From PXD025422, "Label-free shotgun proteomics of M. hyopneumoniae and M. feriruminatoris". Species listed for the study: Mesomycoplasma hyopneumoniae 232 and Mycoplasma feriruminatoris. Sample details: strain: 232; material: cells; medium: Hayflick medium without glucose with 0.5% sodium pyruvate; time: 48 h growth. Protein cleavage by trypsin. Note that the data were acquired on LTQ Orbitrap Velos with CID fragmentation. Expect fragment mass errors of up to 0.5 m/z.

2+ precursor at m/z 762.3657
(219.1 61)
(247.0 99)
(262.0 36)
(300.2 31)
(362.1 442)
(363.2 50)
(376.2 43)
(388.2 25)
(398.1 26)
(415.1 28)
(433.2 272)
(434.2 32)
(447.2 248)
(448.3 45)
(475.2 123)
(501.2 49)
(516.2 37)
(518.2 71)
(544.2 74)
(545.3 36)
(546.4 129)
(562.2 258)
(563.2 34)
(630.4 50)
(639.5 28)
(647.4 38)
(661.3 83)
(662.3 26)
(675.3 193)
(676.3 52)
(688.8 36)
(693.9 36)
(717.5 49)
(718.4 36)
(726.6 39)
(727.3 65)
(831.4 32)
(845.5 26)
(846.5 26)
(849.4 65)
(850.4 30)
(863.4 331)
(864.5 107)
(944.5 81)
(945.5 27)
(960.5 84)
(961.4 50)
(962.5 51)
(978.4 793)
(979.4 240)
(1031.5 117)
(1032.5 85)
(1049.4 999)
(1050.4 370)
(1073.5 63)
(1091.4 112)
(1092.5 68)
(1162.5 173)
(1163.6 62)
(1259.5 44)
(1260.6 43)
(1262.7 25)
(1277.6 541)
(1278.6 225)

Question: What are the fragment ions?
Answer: 262.0 is y2+, 376.2 is y3+, 433.2 is y4+, 562.2 is y5+, 675.3 is y6+, 863.4 is y8+, 978.4 is y9+, 1049.4 is y10+, 1162.5 is y11+, 1277.6 is y12+, 639.5 is y12++, 688.8 is y13++, 247.0 is b2+, 362.1 is b3+, 475.2 is b4+, 546.4 is b5+, 661.3 is b6+, 849.4 is b8+, 962.5 is b9+, 1091.4 is b10+, 1262.7 is b12+, 415.1 is y4-H2O+, 544.2 is y5-H2O+, 845.5 is y8-H2O+, 960.5 is y9-H2O+, 1031.5 is y10-H2O+, 1259.5 is y12-H2O+, 831.4 is b8-H2O+, 944.5 is b9-H2O+, 1073.5 is b10-H2O+, 219.1 is a2+, 447.2 is a4+, 518.2 is a5+, 363.2 is b3+ isotope, 434.2 is y4+ isotope, 563.2 is y5+ isotope, 662.3 is b6+ isotope, 676.3 is y6+ isotope, 850.4 is b8+ isotope, 864.5 is y8+ isotope, 945.5 is b9-H2O+ isotope, 979.4 is y9+ isotope, 1032.5 is y10-H2O+ isotope, 1050.4 is y10+ isotope, 1092.5 is b10+ isotope, 1163.6 is y11+ isotope, 1278.6 is y12+ isotope

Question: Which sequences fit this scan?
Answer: FVDIADTSLEGNDK
Estimated probability: 0.99

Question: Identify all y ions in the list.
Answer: y2, y3, y4, y5, y6, y8, y9, y10, y11, y12 and y13.

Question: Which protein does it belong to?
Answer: ABC transporter substrate-binding protein PnrA-like domain-containing protein (mhp623, Q5ZZT4, Mesomycoplasma hyopneumoniae), residues 381 to 394.

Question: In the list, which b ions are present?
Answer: b2, b3, b4, b5, b6, b8, b9, b10 and b12.